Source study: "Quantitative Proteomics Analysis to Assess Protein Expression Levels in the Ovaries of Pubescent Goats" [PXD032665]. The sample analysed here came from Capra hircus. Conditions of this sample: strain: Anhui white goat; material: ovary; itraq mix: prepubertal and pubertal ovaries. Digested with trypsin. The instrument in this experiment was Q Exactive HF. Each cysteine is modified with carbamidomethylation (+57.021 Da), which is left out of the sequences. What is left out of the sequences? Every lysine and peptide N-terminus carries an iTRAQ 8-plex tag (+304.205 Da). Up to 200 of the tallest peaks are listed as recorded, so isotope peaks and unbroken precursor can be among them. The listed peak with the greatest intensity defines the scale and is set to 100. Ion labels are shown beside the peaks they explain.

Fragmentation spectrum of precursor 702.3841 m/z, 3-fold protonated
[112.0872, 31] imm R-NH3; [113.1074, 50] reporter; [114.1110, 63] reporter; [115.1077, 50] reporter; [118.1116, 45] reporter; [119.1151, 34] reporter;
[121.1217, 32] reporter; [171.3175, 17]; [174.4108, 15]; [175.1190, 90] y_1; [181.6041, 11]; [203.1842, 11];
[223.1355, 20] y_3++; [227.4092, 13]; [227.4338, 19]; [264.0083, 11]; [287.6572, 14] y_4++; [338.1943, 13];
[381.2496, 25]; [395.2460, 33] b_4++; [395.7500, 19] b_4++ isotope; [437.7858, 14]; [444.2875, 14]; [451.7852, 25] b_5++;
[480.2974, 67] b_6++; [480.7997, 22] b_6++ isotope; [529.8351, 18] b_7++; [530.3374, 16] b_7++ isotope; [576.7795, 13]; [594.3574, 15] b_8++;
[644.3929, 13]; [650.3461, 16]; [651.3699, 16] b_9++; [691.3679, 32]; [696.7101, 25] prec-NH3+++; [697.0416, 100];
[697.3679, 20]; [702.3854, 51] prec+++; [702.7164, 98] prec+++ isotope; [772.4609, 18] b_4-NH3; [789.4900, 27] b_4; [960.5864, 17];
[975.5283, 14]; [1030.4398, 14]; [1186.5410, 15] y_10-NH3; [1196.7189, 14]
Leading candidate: RLSQIGVENTEENRR
Confidence in the match: 99%
Other possibilities: nothing close
Molecular formula: C79[13C]7H149N30[15N]O30; Monoisotopic mass: 2104.1292 Da; Precursor mass error: +0.6 ppm; Intensity explained: 68%; Backbone bonds with an ion: 9 of 14; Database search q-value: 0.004; Protein match: Fructose-bisphosphate aldolase (ALDOC, A0A452DZ70); Position in protein: 172-186; Observed mass: 2104.130 Da; Residues whose order the peaks leave open: R1-Q4, T10-E11, N13-R14